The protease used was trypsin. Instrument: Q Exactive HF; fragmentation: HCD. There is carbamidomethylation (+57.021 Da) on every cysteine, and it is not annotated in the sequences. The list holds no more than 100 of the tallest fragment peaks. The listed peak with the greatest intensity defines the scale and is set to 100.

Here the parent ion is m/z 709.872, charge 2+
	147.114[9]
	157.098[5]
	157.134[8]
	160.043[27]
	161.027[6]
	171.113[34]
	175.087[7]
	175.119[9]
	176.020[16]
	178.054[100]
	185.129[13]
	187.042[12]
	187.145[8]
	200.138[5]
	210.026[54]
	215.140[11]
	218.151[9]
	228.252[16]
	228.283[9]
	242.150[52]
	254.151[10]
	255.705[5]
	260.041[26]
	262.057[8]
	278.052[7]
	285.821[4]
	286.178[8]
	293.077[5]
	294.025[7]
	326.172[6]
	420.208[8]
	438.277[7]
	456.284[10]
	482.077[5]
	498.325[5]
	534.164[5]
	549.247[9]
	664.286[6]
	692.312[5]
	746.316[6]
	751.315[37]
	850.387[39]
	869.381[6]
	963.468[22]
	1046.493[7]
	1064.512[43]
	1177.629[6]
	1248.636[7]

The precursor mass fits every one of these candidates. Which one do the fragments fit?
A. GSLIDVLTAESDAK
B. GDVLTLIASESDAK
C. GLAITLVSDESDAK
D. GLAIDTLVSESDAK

C, namely GLAITLVSDESDAK.

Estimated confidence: 0.99
Peak identities: y1 147.11, internal LA-CO 157.13, b2 171.11, internal LA 185.13, internal IT-CO 187.15, internal IT 215.14, y2 218.15, b3 242.15, internal AIT 286.18, y4 420.21, b5-H2O 438.28, b5 456.28, y5 549.25, y6 664.29, y7 751.32, y8 850.39, y9 963.47, y10-H2O 1046.49, y10 1064.51, y12 1248.64